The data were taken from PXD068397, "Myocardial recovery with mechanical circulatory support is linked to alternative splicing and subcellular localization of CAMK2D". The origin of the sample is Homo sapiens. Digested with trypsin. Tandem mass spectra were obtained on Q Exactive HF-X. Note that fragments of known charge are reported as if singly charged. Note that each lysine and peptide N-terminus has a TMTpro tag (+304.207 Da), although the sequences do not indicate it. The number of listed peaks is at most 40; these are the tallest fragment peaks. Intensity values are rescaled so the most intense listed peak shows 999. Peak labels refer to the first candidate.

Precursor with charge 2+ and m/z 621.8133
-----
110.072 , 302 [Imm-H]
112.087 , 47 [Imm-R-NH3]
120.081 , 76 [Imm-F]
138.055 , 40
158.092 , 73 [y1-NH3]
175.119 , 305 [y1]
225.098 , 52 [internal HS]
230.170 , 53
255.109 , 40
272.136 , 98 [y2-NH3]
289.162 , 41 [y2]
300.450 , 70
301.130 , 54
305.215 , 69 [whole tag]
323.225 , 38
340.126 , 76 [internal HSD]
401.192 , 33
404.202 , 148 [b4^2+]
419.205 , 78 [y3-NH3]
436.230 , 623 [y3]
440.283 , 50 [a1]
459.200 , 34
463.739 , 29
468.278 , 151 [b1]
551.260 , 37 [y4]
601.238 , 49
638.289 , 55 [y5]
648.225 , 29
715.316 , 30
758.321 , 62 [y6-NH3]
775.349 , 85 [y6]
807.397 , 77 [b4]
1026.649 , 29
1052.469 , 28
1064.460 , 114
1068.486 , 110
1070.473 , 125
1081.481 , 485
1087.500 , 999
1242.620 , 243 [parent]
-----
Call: YHSDFNR (prob. 99%)
Modifications: only the fixed ones; Precursor error: +0.5 ppm; Matched intensity: 54%; Backbone bonds with an ion: 6 of 6; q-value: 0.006; Source protein: Scaffold attachment factor B1 (SAFB, Q15424); Protein's organism: Homo sapiens; Observed mass: 1241.612 Da